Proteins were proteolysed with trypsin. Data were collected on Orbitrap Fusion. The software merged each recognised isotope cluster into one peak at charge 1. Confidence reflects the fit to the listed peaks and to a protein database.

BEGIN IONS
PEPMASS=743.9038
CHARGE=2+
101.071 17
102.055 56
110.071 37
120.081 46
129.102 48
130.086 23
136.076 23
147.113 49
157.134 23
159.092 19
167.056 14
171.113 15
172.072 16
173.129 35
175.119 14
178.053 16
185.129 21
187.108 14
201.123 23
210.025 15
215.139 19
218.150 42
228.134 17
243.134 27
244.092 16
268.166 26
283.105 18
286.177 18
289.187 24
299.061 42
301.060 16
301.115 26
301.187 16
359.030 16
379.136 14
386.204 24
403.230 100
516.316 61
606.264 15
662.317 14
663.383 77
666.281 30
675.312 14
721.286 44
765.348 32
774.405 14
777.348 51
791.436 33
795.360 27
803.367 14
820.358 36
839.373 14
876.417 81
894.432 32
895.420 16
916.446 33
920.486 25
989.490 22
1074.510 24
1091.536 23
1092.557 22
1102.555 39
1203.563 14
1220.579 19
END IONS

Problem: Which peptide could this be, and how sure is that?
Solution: AITVSVLQMQDGPK (confidence 0.99)

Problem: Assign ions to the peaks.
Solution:
mz,ion
147.113,y(1)
301.187,y(3)
675.312,y(6)
803.367,y(7)
916.446,y(8)
1102.555,y(10)
185.129,b(2)
286.177,b(3)
129.102,y(1)-H2O
130.086,y(1)-NH3
268.166,b(3)-H2O
157.134,a(2)
101.071,Imm-Q

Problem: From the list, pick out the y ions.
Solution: y1, y3, y6, y7, y8 and y10.

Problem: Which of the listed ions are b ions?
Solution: b2 and b3.

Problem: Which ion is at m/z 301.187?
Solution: You are looking at y(3) at m/z 301.187, which corresponds to the last 3 residues (GPK), charge 1+.